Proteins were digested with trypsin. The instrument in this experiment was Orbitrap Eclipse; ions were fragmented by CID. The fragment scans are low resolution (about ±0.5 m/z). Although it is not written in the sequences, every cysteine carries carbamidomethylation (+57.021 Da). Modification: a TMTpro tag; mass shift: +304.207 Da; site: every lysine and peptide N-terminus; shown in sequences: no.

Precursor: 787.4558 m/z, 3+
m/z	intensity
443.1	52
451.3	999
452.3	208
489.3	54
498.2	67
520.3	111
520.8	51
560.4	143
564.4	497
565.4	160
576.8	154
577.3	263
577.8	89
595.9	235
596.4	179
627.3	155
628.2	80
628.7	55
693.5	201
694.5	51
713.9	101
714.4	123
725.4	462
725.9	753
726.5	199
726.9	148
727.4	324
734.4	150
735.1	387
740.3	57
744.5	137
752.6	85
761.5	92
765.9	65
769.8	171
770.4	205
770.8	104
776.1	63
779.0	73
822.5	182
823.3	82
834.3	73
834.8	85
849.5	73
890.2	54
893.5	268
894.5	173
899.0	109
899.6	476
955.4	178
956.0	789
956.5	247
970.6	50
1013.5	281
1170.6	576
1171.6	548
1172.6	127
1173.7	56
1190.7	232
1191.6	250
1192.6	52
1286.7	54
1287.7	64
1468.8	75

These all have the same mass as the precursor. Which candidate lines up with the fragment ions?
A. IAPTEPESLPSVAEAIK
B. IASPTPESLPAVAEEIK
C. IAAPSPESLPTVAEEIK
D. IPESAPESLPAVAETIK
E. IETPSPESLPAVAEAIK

Option C: IAAPSPESLPTVAEEIK. Matched b and y ions per candidate: 3 for A, 7 for B, 12 for C, 3 for D and 2 for E.

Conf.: almost certain
Explained peaks: 451.3 y1; 564.4 y2; 693.5 y3; 822.5 y4; 893.5 y5; 1190.7 y8; 595.9 y8^2; 489.3 b2; 560.4 b3; 744.5 b5; 970.6 b7; 1170.6 b9; 734.4 b12^2; 770.4 b13^2; 834.8 b14^2; 899.0 b15^2; 956.0 b16^2; 1286.7 y9-NH3; 520.3 b8-H2O^2; 725.4 b12-H2O^2; 890.2 b15-H2O^2; 452.3 y1 M+1; 565.4 y2 M+1; 694.5 y3 M+1; 823.3 y4 M+1; 894.5 y5 M+1